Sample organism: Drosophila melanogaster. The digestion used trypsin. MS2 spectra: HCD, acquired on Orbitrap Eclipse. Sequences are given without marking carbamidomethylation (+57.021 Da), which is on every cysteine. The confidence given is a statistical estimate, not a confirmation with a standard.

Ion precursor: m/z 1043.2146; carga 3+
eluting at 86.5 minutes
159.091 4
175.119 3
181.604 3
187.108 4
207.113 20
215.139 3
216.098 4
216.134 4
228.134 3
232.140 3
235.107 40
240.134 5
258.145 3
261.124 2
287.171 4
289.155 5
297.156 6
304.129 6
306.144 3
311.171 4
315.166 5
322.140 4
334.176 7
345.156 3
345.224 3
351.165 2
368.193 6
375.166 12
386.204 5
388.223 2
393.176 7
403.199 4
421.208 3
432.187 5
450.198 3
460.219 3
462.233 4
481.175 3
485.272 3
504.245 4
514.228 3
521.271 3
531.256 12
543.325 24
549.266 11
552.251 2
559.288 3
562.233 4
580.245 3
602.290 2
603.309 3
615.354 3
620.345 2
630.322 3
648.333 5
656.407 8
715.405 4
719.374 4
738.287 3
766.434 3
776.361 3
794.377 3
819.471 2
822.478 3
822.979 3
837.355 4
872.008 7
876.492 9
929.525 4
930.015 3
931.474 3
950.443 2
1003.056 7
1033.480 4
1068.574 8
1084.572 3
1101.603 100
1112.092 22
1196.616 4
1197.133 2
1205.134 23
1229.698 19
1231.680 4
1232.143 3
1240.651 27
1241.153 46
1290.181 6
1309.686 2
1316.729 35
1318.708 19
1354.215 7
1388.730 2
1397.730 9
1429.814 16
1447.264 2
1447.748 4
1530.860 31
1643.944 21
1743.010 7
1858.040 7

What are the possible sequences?
YAVSAGVAWSMFDVLTLSKPQGYLPTLGR - very high

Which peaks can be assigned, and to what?
| m/z | ion |
|---|---|
| 1101.603 | y10 |
| 1241.153 | y22^2 iso1 |
| 235.107 | b2 |
| 1316.729 | y12 |
| 1530.860 | y14 |
| 1240.651 | y22^2 |
| 543.325 | y5 |
| 1205.134 | y21^2 |
| 1112.092 | y20^2 |
| 1643.944 | y15 |
| 207.113 | a2 |
| 1318.708 | y24^2 |
| 1229.698 | y11 |
| 1429.814 | y13 |
| 531.256 | b6-18 |
| 549.266 | b6 |
| 1397.730 | y26^2 |
| 876.492 | y8 |
| 1068.574 | y19^2 |
| 656.407 | y6 |
| 1003.056 | y18^2 |
| 1743.010 | y16 |
| 1858.040 | y17 |
| 1354.215 | y25^2 |
| 872.008 | y16^2 |
| 334.176 | b3 |
| 1290.181 | y23^2 |
| 315.166 | int. VSAG |
| 648.333 | b7 |
| 240.134 | int. AVS-18 |
| 187.108 | int. VS |
| 1196.616 | y21-17^2 |
| 719.374 | b8 |
| 159.091 | imm(W) |
| 403.199 | b4-18 |
| 216.098 | int. SAG |
| 929.525 | y17^2 |
| 216.134 | int. SK |
| 462.233 | int. QGYL |
| 715.405 | y13^2 |
| 1232.143 | y22-17^2 |
| 258.145 | int. AVS |
| 615.354 | y11^2 |
| 822.979 | y15^2 iso1 |
| 228.134 | int. AGV |
| 421.208 | b4 |
| 345.156 | int. AWS |
| 481.175 | int. SMFD |
| 232.140 | y2 |
| 630.322 | b7-18 |
| 215.139 | int. LT |
| 175.119 | y1 |
| 559.288 | int. PQGYL |
| 822.478 | y15^2 |
| 521.271 | a6 |
| 345.224 | y3 |
| 1084.572 | y10-17 |
| 819.471 | y7 |
| 1309.686 | y24-18^2 |
| 1447.264 | y27^2 |
| 1388.730 | y26-18^2 |

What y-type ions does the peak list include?
y1, y2, y3, y5, y6, y7, y8, y10, y11, y12, y13, y14, y15, y16, y17, y18, y19, y20, y21, y22, y23, y24, y25, y26 and y27.

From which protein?
NADH dehydrogenase [ubiquinone] 1 alpha subcomplex subunit 11 (ND-B14.7, Q7JYH3), residues 27 to 55.